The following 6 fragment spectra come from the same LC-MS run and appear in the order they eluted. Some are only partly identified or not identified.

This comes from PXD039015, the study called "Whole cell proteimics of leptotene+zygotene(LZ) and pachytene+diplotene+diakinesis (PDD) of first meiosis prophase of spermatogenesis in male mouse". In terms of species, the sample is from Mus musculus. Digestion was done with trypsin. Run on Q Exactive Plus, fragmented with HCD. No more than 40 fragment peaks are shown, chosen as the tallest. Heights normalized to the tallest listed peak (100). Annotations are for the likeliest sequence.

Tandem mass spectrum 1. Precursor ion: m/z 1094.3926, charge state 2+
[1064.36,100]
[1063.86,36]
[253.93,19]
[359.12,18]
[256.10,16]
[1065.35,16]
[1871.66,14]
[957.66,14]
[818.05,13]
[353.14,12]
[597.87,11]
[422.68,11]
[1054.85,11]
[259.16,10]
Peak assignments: no assignments
Hits: unknown

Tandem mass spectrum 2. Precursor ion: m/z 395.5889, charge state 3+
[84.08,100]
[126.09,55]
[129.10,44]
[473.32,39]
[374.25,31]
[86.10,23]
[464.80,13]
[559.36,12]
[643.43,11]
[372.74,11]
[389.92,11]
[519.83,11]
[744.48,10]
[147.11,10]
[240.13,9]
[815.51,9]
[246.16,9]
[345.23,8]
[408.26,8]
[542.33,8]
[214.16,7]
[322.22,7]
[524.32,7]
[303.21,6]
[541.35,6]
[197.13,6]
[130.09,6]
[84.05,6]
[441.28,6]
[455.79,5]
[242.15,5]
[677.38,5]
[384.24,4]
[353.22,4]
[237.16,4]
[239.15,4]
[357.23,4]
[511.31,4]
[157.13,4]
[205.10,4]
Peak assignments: 147.11 is y1 +K; 744.48 is y6; 372.74 is y6 2+; 815.51 is y7 +A; 408.26 is y7 2+; 441.28 is b5; 519.83 is b10 2+; 129.10 is y1-H2O; 130.09 is y1-NH3; 353.22 is b4-NH3; 511.31 is b10-NH3 2+; 157.13 is a2; 389.92 is precursor-NH3 3+; 242.15 is GAL internal; 84.05 is imm(Q-NH3); 84.08 is imm(K-NH3); 86.10 is imm(L/I)
Hits: {"LAKGALLQRSK": 0.50}

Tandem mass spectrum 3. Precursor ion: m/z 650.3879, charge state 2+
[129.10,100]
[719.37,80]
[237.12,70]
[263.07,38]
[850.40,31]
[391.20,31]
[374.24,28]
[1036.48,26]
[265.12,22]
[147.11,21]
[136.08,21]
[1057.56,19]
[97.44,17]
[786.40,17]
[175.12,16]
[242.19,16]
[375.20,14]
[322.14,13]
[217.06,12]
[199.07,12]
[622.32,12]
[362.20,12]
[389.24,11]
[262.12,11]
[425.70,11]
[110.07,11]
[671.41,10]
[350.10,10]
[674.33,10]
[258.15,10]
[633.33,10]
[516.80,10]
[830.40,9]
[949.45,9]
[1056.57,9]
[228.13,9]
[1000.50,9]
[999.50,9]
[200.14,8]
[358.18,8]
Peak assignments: no assignments
Hits: unknown

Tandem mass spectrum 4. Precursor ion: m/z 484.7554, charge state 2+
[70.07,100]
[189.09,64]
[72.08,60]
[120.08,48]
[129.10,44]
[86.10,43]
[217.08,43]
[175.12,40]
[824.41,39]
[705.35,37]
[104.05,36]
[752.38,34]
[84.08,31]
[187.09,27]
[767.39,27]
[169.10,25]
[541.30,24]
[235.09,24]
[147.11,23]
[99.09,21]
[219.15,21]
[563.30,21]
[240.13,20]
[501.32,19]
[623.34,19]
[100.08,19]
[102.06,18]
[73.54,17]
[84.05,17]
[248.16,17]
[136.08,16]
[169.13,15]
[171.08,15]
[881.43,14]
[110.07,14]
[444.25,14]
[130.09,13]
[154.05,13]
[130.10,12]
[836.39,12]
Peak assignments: no assignments
Hits: not identified

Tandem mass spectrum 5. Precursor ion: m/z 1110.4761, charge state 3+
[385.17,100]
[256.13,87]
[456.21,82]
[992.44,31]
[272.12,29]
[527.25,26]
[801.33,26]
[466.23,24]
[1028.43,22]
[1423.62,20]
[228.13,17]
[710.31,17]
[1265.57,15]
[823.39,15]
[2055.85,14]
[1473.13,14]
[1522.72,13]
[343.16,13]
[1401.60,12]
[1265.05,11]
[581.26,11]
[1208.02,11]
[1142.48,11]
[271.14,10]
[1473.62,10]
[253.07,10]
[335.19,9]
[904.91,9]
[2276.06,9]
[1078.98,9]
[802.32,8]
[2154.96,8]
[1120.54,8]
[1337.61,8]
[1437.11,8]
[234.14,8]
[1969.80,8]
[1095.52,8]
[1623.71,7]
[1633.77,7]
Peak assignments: no assignments
Hits: no confident match

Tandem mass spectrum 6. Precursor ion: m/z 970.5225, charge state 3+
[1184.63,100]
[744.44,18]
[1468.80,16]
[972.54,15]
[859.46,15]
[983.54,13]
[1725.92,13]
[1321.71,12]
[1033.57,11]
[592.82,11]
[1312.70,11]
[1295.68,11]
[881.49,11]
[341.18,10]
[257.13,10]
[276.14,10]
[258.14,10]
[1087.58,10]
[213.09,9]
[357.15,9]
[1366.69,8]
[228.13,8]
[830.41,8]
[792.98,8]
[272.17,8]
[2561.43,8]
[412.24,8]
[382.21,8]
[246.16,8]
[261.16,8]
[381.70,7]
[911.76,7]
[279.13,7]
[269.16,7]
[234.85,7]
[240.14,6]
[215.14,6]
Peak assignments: no assignments
Hits: no reliable match